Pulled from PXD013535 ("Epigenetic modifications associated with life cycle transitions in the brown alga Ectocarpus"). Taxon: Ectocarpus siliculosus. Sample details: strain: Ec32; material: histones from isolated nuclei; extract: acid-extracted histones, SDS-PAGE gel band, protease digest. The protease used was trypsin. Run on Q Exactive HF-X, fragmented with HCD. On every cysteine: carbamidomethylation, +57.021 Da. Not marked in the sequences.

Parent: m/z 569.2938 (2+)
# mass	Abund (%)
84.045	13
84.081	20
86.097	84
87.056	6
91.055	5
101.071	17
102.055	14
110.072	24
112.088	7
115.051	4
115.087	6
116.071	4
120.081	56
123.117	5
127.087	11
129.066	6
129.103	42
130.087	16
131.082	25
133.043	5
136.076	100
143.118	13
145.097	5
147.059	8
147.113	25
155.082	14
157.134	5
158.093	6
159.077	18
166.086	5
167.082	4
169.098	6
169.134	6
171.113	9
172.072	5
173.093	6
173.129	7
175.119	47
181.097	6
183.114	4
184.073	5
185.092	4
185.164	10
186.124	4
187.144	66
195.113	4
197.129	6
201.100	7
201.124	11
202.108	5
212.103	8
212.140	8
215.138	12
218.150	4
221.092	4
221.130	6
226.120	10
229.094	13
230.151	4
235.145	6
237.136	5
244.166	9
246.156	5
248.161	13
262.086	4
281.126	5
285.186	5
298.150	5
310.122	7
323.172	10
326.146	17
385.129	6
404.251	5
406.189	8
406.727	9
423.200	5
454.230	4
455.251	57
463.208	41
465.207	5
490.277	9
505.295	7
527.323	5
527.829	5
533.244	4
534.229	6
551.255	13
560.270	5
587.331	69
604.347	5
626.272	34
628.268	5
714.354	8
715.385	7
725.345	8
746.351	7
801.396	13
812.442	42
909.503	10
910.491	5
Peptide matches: {"GGGGPPQPPFAR": "very high"}
Chemical formula: C51H76N16O14 | Matched intensity: 34% | Cleavages seen: 9 of 11 | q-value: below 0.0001 | From protein: Uncharacterized protein (Esi_0174_0012, D8LGL6) | Protein positions: 12-23 | Species: Ectocarpus siliculosus | Neutral mass: 1136.573 Da | Order taken from the database: P9-F10
Annotation: y1 at 175.119; y2 at 246.156; y4 at 490.277; y5 at 587.331; y6 at 715.385; y7 at 812.442; y7^2 at 406.727; y8 at 909.503; y8^2 at 455.251; b2 at 115.051; b3 at 172.072; b4 at 229.094; b5 at 326.146; b6 at 423.200; b7 at 551.255; y1-17 at 158.093; b7-18 at 533.244; b7-17 at 534.229; a2 at 87.056; a4 at 201.100; a5 at 298.150; internal GGP at 212.103; internal PPQ at 323.172; imm(Q-17) at 84.045; imm(Q) at 101.071; imm(R-17) at 112.088; imm(F) at 120.081